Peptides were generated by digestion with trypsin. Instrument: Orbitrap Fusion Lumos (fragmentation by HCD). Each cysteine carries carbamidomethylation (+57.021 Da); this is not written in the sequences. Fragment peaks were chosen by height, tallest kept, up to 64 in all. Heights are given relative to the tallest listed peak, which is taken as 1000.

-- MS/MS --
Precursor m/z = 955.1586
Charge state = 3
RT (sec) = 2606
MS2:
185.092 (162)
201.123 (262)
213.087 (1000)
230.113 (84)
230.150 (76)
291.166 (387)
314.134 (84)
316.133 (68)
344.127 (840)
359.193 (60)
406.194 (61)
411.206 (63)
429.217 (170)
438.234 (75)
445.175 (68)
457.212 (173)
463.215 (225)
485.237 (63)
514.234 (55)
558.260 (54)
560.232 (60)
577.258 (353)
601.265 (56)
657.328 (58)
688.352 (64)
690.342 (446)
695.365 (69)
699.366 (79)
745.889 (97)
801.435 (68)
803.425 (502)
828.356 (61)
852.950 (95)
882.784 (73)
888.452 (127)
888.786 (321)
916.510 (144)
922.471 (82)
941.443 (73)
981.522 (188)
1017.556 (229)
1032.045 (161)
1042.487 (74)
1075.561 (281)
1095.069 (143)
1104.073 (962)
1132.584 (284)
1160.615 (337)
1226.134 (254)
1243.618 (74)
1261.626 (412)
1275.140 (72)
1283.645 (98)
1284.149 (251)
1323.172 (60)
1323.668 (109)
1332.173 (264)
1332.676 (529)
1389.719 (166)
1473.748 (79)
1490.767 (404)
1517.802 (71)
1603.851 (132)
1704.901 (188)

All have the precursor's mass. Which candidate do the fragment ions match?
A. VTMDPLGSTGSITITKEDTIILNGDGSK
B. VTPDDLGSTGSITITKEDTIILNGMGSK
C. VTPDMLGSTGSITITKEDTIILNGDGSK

Choice C, VTPDMLGSTGSITITKEDTIILNGDGSK.

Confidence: 0.99
Peak labels:
* 185.092 = int. PD-CO
* 201.123 = b2
* 213.087 = int. PD
* 230.150 = int. TK
* 291.166 = y3
* 314.134 = int. TPD
* 344.127 = int. PDM
* 359.193 = int. TKE
* 406.194 = y4
* 445.175 = int. TPDM
* 457.212 = int. PDML
* 463.215 = y5
* 514.234 = int. PDMLG
* 560.232 = y6-NH3
* 577.258 = y6
* 601.265 = int. PDMLGS
* 657.328 = b6
* 690.342 = y7
* 695.365 = y13 2+
* 745.889 = y14 2+
* 803.425 = y8
* 852.950 = y16 2+
* 888.452 = y26 3+
* 888.786 = y26 3+ isotope
* 916.510 = y9
* 941.443 = b10-H2O
* 981.522 = y19 2+
* 1017.556 = y10
* 1032.045 = y20 2+
* 1075.561 = y21 2+
* 1095.069 = y22-H2O 2+
* 1104.073 = y22 2+
* 1132.584 = y11
* 1160.615 = y23 2+
* 1226.134 = y24 2+
* 1243.618 = y12-H2O
* 1261.626 = y12
* 1275.140 = y25-NH3 2+
* 1283.645 = y25 2+
* 1284.149 = y25 2+ isotope
* 1323.172 = y26-H2O 2+
* 1323.668 = y26-NH3 2+
* 1332.173 = y26 2+
* 1332.676 = y26 2+ isotope
* 1389.719 = y13
* 1473.748 = y14-NH3
* 1490.767 = y14
* 1603.851 = y15
* 1704.901 = y16